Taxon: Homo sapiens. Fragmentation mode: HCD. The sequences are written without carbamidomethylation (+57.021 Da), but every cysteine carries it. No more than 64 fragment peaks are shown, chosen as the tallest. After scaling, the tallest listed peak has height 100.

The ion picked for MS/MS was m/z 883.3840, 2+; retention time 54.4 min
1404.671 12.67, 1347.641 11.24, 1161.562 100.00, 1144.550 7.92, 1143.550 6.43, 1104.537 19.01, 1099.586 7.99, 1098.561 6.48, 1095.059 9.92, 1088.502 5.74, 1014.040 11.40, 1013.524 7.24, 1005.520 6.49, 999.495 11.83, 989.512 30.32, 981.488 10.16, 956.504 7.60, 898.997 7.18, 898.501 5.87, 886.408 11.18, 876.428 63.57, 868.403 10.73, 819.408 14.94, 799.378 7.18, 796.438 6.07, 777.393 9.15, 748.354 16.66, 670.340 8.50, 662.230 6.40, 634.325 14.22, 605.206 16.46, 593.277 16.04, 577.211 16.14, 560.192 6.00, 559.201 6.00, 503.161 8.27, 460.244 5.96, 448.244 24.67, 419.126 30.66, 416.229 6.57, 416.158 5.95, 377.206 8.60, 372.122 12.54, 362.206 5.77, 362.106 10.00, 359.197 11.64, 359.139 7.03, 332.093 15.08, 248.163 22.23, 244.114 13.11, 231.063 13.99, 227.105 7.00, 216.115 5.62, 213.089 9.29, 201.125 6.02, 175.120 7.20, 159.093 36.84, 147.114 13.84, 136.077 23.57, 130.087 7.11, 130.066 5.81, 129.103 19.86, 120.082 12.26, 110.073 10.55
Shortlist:
  DDMGWGDLGANWAETK | 99%
Molecular formula: C76H108N20O27S; Theoretical neutral mass: 1764.7413 Da; Error: +6.8 ppm; Explained intensity: 60%; Cleavages seen: 13 of 15; Source protein: Arylsulfatase G (ARSG, Q96EG1); Residues: 44-59; Species: Homo sapiens; Measured neutral mass: 1764.753 Da; Residues whose order the peaks leave open: A10-N11
Ions assigned:
1404.671 12.67 <y13>, 1347.641 11.24 <y12>, 1161.562 100.00 <y11>, 1144.550 7.92 <y11-H2O M+1>, 1143.550 6.43 <y11-H2O>, 1104.537 19.01 <y10>, 1099.586 7.99 <unassigned>, 1098.561 6.48 <unassigned>, 1095.059 9.92 <unassigned>, 1088.502 5.74 <unassigned>, 1014.040 11.40 <unassigned>, 1013.524 7.24 <unassigned>, 1005.520 6.49 <unassigned>, 999.495 11.83 <unassigned>, 989.512 30.32 <y9>, 981.488 10.16 <unassigned>, 956.504 7.60 <unassigned>, 898.997 7.18 <unassigned>, 898.501 5.87 <unassigned>, 886.408 11.18 <unassigned>, 876.428 63.57 <y8>, 868.403 10.73 <unassigned>, 819.408 14.94 <y7>, 799.378 7.18 <unassigned>, 796.438 6.07 <unassigned>, 777.393 9.15 <unassigned>, 748.354 16.66 <unassigned>, 670.340 8.50 <unassigned>, 662.230 6.40 <b6>, 634.325 14.22 <y5>, 605.206 16.46 <b5>, 593.277 16.04 <unassigned>, 577.211 16.14 <a5>, 560.192 6.00 <unassigned>, 559.201 6.00 <unassigned>, 503.161 8.27 <unassigned>, 460.244 5.96 <unassigned>, 448.244 24.67 <y4>, 419.126 30.66 <b4>, 416.229 6.57 <unassigned>, 416.158 5.95 <internal GWGD>, 377.206 8.60 <y3>, 372.122 12.54 <unassigned>, 362.206 5.77 <unassigned>, 362.106 10.00 <b3>, 359.197 11.64 <y3-H2O>, 359.139 7.03 <internal WGD>, 332.093 15.08 <unassigned>, 248.163 22.23 <y2>, 244.114 13.11 <unassigned>, 231.063 13.99 <b2>, 227.105 7.00 <unassigned>, 216.115 5.62 <unassigned>, 213.089 9.29 <unassigned>, 201.125 6.02 <unassigned>, 175.120 7.20 <unassigned>, 159.093 36.84 <Imm-W>, 147.114 13.84 <y1>, 136.077 23.57 <unassigned>, 130.087 7.11 <y1-NH3>, 130.066 5.81 <unassigned>, 129.103 19.86 <y1-H2O>, 120.082 12.26 <unassigned>, 110.073 10.55 <unassigned>